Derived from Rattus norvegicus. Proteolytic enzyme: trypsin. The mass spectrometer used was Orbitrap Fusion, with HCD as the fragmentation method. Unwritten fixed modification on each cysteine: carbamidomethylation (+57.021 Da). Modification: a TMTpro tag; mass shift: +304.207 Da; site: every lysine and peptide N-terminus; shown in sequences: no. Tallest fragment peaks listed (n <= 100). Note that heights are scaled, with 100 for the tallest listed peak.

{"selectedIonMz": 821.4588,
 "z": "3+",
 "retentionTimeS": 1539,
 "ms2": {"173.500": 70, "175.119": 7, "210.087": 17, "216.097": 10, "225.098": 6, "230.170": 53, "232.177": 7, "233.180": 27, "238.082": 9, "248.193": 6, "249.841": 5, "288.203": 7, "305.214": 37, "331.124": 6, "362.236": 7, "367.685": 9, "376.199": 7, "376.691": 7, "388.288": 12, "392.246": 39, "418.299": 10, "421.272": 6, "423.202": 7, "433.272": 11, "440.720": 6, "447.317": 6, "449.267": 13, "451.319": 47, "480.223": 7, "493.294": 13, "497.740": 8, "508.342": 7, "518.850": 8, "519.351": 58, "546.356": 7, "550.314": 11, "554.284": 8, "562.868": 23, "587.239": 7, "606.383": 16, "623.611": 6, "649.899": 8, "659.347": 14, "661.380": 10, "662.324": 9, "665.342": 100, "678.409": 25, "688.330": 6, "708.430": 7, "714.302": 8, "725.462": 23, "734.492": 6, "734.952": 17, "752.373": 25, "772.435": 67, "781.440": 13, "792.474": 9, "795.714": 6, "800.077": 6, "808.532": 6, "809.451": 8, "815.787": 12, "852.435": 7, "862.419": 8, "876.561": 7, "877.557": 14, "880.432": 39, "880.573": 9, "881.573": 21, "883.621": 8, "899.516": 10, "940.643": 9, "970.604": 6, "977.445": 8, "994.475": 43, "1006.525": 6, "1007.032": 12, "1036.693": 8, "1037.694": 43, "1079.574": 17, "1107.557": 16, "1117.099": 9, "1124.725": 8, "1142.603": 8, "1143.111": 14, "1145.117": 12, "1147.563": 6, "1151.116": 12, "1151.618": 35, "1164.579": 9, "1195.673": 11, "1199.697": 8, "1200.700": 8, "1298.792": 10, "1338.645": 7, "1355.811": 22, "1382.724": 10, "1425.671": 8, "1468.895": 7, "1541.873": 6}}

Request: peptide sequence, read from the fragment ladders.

The precursor is at m/z 821.4588, its charge is 3+, and its neutral mass is 2461.355 Da.

Reading the y ions from the C-terminus, with water plus a proton (19.018) as the start:
y1 451.319: +432.301 = K(+304.21)
y2 883.621: +432.302 = K(+304.21)
y3 940.643: +57.022 = G
y4 1037.694: +97.051 = P
y5 1124.725: +87.031 = S
y7 1298.792: +174.067 = maybe S + S
y8 1355.811: +57.019 = G
y9 1468.895: +113.084 = L/I
From the end of the y ladder to the whole peptide (MH+): 993.47 = residues not identified by this step

With a proton (1.007) as the starting point, the b ladder from the N-terminus reads:
b1 392.246: +391.239 = S with the terminal +304.21
b2 493.294: +101.048 = T
b3 550.314: +57.020 = G
b4 665.342: +115.028 = D
b5 752.373: +87.031 = S
b6 880.432: +128.059 = Q
b7 994.475: +114.043 = N
b8 1107.557: +113.082 = L/I
b9 1164.579: +57.022 = G
b11 1338.645: +174.066 = maybe S + S
b12 1425.671: +87.026 = S

From these steps alone: STGDSQNLG[174.066 Da]SPGKK. Leu and Ile weigh the same, so both are written L.

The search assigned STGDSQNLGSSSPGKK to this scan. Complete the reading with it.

SS weighs 174.064, for the gap of 174.066.
Calculated mass 2461.359 Da; observed 2461.355 Da.

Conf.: 99%
Explained peaks: 216.10 [int SQ]; 305.21 [whole tag]; 331.12 [int DSQ]; 392.25 [b1]; 451.32 [y1]; 493.29 [b2]; 519.35 [y4++]; 550.31 [b3]; 562.87 [y5++]; 606.38 [y6++]; 649.90 [y7++]; 665.34 [b4]; 678.41 [y8++]; 734.95 [y9++]; 752.37 [b5]; 815.79 [prec-NH3+++]; 852.44 [a6]; 862.42 [b6-H2O]; 880.43 [b6]; 883.62 [y2]; 899.52 [y12++]; 940.64 [y3]; 977.45 [b7-NH3]; 994.48 [b7]; 1006.53 [b15++]; 1007.03 [b15++ isotope]; 1037.69 [y4]; 1107.56 [b8]; 1124.73 [y5]; 1147.56 [b9-NH3]; 1164.58 [b9]; 1298.79 [y7]; 1338.65 [b11]; 1355.81 [y8]; 1425.67 [b12]; 1468.90 [y9]